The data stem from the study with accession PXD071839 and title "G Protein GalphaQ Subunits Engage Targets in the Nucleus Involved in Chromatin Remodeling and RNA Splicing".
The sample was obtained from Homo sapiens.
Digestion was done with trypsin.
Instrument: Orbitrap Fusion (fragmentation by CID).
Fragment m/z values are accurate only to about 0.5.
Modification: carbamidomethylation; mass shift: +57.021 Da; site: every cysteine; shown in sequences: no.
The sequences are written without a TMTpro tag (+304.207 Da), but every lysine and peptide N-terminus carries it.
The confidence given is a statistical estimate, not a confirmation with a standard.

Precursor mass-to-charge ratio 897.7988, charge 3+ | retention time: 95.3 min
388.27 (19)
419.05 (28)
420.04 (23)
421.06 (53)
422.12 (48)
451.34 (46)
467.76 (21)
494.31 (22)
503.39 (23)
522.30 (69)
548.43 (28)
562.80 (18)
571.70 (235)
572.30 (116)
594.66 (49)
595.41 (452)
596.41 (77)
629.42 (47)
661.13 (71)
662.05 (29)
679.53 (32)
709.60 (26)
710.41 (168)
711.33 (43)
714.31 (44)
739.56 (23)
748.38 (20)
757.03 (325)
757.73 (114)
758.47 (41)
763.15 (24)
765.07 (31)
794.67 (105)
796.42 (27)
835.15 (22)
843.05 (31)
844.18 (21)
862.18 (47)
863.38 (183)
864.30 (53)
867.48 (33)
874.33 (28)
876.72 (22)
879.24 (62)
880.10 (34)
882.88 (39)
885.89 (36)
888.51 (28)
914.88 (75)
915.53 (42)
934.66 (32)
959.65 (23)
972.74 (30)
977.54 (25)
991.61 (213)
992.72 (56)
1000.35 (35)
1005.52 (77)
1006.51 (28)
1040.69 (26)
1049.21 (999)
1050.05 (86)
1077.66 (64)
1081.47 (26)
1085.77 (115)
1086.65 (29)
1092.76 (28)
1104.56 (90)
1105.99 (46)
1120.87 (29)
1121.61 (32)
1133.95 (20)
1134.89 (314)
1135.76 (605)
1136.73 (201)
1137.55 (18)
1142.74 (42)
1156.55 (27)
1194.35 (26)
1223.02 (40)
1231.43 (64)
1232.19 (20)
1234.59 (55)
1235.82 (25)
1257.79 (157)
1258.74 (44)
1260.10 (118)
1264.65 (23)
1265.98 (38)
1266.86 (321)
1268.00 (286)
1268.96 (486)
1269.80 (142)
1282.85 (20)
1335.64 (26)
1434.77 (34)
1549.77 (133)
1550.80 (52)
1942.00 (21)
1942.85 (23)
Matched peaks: {"y1": 451.34, "a2": 494.31, "b2": 522.30, "y5^2": 571.70, "y3": 595.41, "y3 13C": 596.41, "y6^2": 629.42, "y4": 710.41, "y4 13C": 711.33, "b4": 748.38, "y9^2": 794.67, "b5": 863.38, "b5 13C": 864.30, "y13^2": 972.74, "a7": 977.54, "b13^2": 991.61, "b7": 1005.52, "b7 13C": 1006.51, "b14^2": 1049.21, "b15^2": 1077.66, "y15^2": 1085.77, "b8": 1104.56, "y5": 1142.74, "y6": 1257.79, "y6 13C": 1258.74, "b9": 1264.65, "b10": 1335.64, "b11": 1434.77, "b12": 1549.77, "b12 13C": 1550.80}
Peptide candidates:
1. GCPEDAAVCAVDKN[Deamidated]GSK 99%
Modifications: deamidation on N14
Molecular formula: C94[13C]21H190N24[15N]6O38S2
Calculated mass: 2690.3825 Da
Precursor mass error: -3.0 ppm
Intensity explained: 42%
Cleavages seen: 13 of 16
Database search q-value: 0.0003
Protein match: Cation-independent mannose-6-phosphate receptor (IGF2R, P11717)
Residues: 530-546
Protein's organism: Homo sapiens
Observed mass: 2690.375 Da
Order not fixed by the main ion series: G1-C2, P3-E4